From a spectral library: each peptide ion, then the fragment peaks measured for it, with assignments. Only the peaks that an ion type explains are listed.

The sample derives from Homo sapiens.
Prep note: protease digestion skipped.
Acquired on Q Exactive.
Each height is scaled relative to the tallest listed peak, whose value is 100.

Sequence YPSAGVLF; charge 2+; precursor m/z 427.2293
166.086	100	y1+
238.119	9	int. PSA-H2O
256.129	9	int. PSA
279.170	11	y2+
313.151	22	int. PSAG
348.153	7	b3+
412.219	37	int. PSAGV
448.219	10	a5+
458.206	5	b5-H2O+
476.217	18	b5+
525.303	10	int. PSAGVL
547.288	71	a6+
557.271	16	b6-H2O+
575.281	41	b6+
660.368	9	a7+
670.357	6	b7-H2O+
688.363	8	b7+
Estimated probability: 95%